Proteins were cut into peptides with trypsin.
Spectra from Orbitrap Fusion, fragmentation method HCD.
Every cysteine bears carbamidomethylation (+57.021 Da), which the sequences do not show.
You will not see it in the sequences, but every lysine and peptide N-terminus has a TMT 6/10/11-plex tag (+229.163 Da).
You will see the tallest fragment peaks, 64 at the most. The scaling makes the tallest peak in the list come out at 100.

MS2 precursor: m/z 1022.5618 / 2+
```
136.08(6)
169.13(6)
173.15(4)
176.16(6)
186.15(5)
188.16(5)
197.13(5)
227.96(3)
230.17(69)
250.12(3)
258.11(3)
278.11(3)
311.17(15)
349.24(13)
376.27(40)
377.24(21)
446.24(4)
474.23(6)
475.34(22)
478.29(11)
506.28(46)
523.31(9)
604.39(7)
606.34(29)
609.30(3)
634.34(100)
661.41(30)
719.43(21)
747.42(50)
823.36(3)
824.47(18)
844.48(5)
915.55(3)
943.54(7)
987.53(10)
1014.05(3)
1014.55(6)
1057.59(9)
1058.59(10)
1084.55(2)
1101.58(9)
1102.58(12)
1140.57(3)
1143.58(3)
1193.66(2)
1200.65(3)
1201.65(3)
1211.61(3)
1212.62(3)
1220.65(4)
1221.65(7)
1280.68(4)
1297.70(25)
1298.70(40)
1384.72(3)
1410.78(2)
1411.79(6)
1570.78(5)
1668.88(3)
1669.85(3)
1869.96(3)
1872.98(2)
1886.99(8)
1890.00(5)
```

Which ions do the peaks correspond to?
136.08: imm(Y) | 169.13: internal PV-28 | 197.13: internal PV | 230.17: cleaved tag | 250.12: internal NY-28 | 258.11: internal EQ | 278.11: internal NY | 311.17: internal PVN | 349.24: a1 | 376.27: y1 | 377.24: b1 | 474.23: internal PVNY | 475.34: y2 | 478.29: a2 | 506.28: b2 | 604.39: y3 | 606.34: a3 | 634.34: b3 | 661.41: y4 | 719.43: a4 | 747.42: b4 | 824.47: y5 | 844.48: b5 | 915.55: a6 | 943.54: b6 | 987.53: y6 | 1014.05: prec-17(2+) | 1057.59: b7 | 1058.59: b7 13C | 1084.55: y7-17 | 1101.58: y7 | 1102.58: y7 13C | 1200.65: y8 | 1201.65: y8 13C | 1220.65: b8 | 1297.70: y9 | 1410.78: y10

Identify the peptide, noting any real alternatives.
FEQLPVNYYGEVK (almost certain)